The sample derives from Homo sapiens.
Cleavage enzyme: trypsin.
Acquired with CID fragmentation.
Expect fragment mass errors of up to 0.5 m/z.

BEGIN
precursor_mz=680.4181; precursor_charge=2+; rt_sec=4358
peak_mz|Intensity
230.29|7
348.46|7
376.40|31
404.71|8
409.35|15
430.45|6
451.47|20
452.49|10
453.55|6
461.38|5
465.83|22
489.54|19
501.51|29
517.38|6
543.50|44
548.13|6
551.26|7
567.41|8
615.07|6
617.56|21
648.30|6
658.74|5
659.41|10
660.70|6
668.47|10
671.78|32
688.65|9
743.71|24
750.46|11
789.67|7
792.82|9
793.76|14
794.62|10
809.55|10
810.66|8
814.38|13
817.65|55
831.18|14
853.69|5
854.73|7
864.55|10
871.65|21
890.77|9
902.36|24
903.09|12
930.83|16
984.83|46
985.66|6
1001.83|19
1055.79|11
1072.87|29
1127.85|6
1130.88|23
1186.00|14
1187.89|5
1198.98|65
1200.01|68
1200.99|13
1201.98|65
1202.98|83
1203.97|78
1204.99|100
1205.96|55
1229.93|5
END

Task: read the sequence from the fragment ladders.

The precursor has m/z 680.4181 and charge 2+, which gives a neutral mass of 1358.822 Da.

Reading from the C-terminal end, the y series starts at water plus a proton (19.018):
y ion 430.45: +411.43 = an open gap
y ion 543.50: +113.05 = L/I
y ion 743.71: +200.21 = maybe A + E, or L/I + S, or T + V; order not shown
y ion 871.65: +127.94 = Q
y ion 984.83: +113.18 = L/I
Beyond the last y ion, up to the whole peptide (MH+): 375.00 = A with the terminal +304.21

Beginning at a proton (1.007), read the b ions from the N-terminus:
b1 376.40: +375.39 = A with the terminal +304.21
b2 489.54: +113.14 = L/I
b3 617.56: +128.02 = Q
b4 688.65: +71.09 = A
b5 817.65: +129.00 = E
b6 930.83: +113.18 = L/I
b7 1001.83: +71.00 = A
b8 1072.87: +71.04 = A
b9 1186.00: +113.13 = L/I
Difference between MH+ less water and the last b ion: 155.82 = R

The matching sequence is [TMTpro]-ALQAEIAALR, which has a calculated mass of 1358.821 Da. The mass differences alone cannot distinguish L from I.

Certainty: 99%
Ions assigned: {"348.46": "a1", "376.40": "b1", "430.45": "y4", "489.54": "b2", "543.50": "y5", "617.56": "b3", "660.70": "a4", "671.78": "p-H2O++", "688.65": "b4", "743.71": "y7", "789.67": "a5", "817.65": "b5", "853.69": "y8-H2O", "854.73": "y8-NH3", "871.65": "y8", "930.83": "b6", "984.83": "y9", "985.66": "y9 isotope", "1001.83": "b7", "1055.79": "b8-NH3", "1072.87": "b8", "1186.00": "b9"}